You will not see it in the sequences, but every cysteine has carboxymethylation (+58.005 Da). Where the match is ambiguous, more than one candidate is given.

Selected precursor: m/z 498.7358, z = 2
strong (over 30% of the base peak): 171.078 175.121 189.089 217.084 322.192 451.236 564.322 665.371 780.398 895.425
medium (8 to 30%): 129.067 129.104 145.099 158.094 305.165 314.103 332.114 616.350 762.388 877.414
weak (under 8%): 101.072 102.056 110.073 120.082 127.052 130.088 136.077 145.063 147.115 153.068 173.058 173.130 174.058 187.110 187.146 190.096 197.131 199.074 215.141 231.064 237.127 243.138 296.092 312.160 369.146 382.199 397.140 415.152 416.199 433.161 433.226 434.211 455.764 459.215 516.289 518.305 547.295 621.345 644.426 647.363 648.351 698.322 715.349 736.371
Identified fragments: 175.121 [y1+] | 322.192 [y2+] | 451.236 [y3+] | 564.322 [y4+] | 665.371 [y5+] | 780.398 [y6+] | 895.425 [y7+] | 217.084 [b2+] | 332.114 [b3+] | 433.161 [b4+] | 158.094 [y1-NH3+] | 305.165 [y2-NH3+] | 433.226 [y3-H2O+] | 434.211 [y3-NH3+] | 547.295 [y4-NH3+] | 647.363 [y5-H2O+] | 762.388 [y6-H2O+] | 877.414 [y7-H2O+] | 199.074 [b2-H2O+] | 314.103 [b3-H2O+] | 415.152 [b4-H2O+] | 189.089 [a2+] | 187.146 [internal-TI-CO] | 197.131 [internal-TI-H2O] | 215.141 [internal-TI] | 231.064 [internal-DD] | 243.138 [internal-IE] | 459.215 [internal-DTIE] | 102.056 [immonium E] | 120.082 [immonium F]
Best candidate: TDDTIEFR - 99%
PTMs: none | Mass error: +1.1 ppm | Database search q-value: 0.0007 | Observed mass: 995.457 Da | Order not shown by the fragments: none

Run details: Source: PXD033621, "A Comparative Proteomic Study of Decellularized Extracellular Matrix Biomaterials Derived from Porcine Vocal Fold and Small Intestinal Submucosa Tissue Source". The sample comes from Sus scrofa. Sample conditions: material: small intestinal submucosa; treatment: decellularized (commercial). Proteins were proteolysed with trypsin. Run on Orbitrap Fusion.